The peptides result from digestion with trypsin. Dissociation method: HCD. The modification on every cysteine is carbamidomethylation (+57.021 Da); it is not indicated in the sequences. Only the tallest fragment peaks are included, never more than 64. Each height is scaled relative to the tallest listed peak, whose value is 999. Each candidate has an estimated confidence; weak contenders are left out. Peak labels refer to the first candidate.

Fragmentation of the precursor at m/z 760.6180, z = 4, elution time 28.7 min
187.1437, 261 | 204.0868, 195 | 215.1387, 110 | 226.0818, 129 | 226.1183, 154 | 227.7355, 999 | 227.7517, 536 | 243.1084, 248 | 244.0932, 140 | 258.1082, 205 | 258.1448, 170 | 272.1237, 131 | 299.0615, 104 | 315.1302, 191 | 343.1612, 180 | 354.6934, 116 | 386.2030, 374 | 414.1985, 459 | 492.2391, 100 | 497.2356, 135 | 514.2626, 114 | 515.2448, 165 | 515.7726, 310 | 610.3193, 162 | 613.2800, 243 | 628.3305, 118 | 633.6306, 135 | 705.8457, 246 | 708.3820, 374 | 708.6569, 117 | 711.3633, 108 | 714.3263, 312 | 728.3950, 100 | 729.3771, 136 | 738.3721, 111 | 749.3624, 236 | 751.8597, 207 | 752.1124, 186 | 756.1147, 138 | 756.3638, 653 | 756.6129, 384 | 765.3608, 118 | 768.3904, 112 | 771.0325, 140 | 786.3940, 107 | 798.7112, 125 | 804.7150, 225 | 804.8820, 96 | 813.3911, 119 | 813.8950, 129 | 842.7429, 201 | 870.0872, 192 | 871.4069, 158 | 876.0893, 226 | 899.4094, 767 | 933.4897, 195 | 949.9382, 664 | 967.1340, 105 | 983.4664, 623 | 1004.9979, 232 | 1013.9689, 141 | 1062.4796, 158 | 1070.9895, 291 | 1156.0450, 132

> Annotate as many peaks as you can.
613.2800 [y5] | 983.4664 [y9] | 492.2391 [y9++] | 705.8457 [y13++] | 749.3624 [y14++ +S] | 813.3911 [y15++ +Q] | 899.4094 [y17++ +GD] | 949.9382 [y18++ +T] | 633.6306 [y18+++] | 1013.9689 [y19++ +Q] | 1070.9895 [y20++ +N] | 714.3263 [y20+++] | 1156.0450 [y22++ +GI] | 771.0325 [y22+++] | 804.7150 [y23+++ +T] | 876.0893 [y25+++ +TL] | 258.1082 [b3 +AAD] | 315.1302 [b4 +G] | 414.1985 [b5 +V] | 515.2448 [b6 +T] | 628.3305 [b7 +L] | 729.3771 [b8 +T] | 786.3940 [b9 +G] | 258.1448 [y2-H2O] | 804.8820 [y15-NH3++] | 1062.4796 [y20-NH3++] | 497.2356 [b6-H2O] | 610.3193 [b7-H2O] | 711.3633 [b8-H2O] | 768.3904 [b9-H2O] | 386.2030 [a5] | 756.1147 [precursor-H2O++++] | 756.3638 [precursor-NH3++++] | 187.1437 [internal-TL-CO] | 215.1387 [internal-TL] | 243.1084 [internal-NQ] | 244.0932 [internal-DQ] | 272.1237 [internal-DGV] | 343.1612 [internal-ADGV] | 756.6129 [precursor-NH3++++ M+1] | 813.8950 [y15++ M+1]

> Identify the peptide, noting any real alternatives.
AADGVTLTGINQTGDQSGQNKPSSVSSYEK (99%)

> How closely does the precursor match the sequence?
The calculated m/z is 760.6180, so the error is 0.0 ppm.

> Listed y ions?
y5, y9, y13, y14, y15, y17, y18, y19, y20, y22, y23 and y25.

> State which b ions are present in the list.
b3, b4, b5, b6, b7, b8 and b9.